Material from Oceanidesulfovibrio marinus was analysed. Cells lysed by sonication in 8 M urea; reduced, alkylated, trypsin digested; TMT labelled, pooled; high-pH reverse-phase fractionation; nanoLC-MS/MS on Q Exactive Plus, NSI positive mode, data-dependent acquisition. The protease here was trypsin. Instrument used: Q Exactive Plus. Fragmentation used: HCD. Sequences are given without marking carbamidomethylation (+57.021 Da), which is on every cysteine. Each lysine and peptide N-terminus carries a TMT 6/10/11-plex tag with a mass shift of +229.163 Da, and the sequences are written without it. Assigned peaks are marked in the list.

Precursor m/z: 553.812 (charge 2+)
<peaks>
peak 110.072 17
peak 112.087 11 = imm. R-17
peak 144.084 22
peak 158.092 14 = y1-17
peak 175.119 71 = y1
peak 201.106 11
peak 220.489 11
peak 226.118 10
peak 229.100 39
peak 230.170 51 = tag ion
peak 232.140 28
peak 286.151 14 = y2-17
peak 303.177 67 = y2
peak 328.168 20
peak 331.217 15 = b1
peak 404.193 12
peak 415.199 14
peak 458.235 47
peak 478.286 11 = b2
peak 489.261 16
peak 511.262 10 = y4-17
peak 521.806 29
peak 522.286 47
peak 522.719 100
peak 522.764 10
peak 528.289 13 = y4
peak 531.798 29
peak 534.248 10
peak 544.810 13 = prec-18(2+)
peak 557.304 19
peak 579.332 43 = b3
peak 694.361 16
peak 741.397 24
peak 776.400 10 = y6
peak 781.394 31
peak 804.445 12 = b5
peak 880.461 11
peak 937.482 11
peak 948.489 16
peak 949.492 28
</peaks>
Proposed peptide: TFTPQQR (0.99)
Elemental formula: C46[13C]4H80N13[15N]O14
Monoisotopic mass: 1105.6083 Da
Order not shown by the fragments: P4-Q5